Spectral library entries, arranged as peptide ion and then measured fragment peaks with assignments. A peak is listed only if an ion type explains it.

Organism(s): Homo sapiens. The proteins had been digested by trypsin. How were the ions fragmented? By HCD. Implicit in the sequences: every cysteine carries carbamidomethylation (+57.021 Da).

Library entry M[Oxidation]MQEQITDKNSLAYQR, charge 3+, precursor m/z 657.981
101.072 / 263 "Imm-Q"
136.076 / 272 "Imm-Y"
175.119 / 459 "y(1)"
215.085 / 106 "b(2)-CH4SO"
215.139 / 117 "int. IT"
240.098 / 123 "int. QE-H2O"
244.129 / 133 "int. DK"
251.089 / 110 "a(2)"
258.109 / 224 "int. QE"
279.083 / 318 "b(2)"
303.178 / 125 "y(2)"
343.144 / 165 "b(3)-CH4SO"
386.167 / 174 "int. QEQ"
407.142 / 251 "b(3)"
466.241 / 511 "y(3)"
490.269 / 215 "y(8)²⁺"
536.188 / 109 "b(4)"
537.279 / 999 "y(4)"
547.786 / 118 "y(9)²⁺"
589.798 / 118 "y(10)-NH3²⁺"
598.309 / 324 "y(10)²⁺"
600.244 / 93 "b(5)-CH4SO"
636.648 / 279 "parent-CH4SO³⁺"
650.363 / 431 "y(5)"
654.850 / 276 "y(11)²⁺"
664.244 / 108 "b(5)"
709.874 / 128 "y(12)-H2O²⁺"
710.369 / 327 "y(12)-NH3²⁺"
718.877 / 146 "y(12)²⁺"
719.382 / 190 "y(6)-H2O"
737.395 / 771 "y(6)"
774.396 / 202 "y(13)-H2O²⁺"
783.401 / 496 "y(13)²⁺"
838.424 / 317 "y(14)-H2O²⁺"
838.919 / 705 "y(14)-NH3²⁺"
847.430 / 471 "y(14)²⁺"
851.438 / 962 "y(7)"
912.951 / 231 "y(15)²⁺"
979.534 / 300 "y(8)"
1094.562 / 265 "y(9)"
1195.609 / 495 "y(10)"
1308.698 / 130 "y(11)"
Chance of being right: 90%
Other candidates: MM[Oxidation]QEQITDKNSLAYQR (prob. 5%)

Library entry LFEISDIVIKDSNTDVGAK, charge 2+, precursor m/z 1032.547
120.081 / 295 "Imm-F"
129.103 / 419 "y(1)-H2O"
130.087 / 203 "y(1)-NH3"
147.113 / 512 "y(1)"
201.124 / 318 "y(2)-NH3"
215.140 / 145 "int. EI-CO"
216.098 / 606 "int. NT"
233.165 / 401 "a(2)"
243.135 / 171 "int. EI"
261.160 / 592 "b(2)"
275.172 / 444 "y(3)"
374.240 / 492 "y(4)"
390.203 / 999 "b(3)"
503.288 / 156 "b(4)"
705.346 / 382 "b(6)"
781.409 / 173 "y(15)²⁺"
791.391 / 249 "y(8)"
818.430 / 219 "b(7)"
837.949 / 178 "y(16)²⁺"
902.475 / 277 "y(17)²⁺"
906.417 / 446 "y(9)"
1023.544 / 206 "parent-H2O²⁺"
1034.514 / 660 "y(10)"
1147.599 / 653 "y(11)"
1246.669 / 621 "y(12)"
1359.746 / 219 "y(13)"
1474.776 / 251 "b(13)"
1561.812 / 463 "y(15)"
Chance of being right: 99%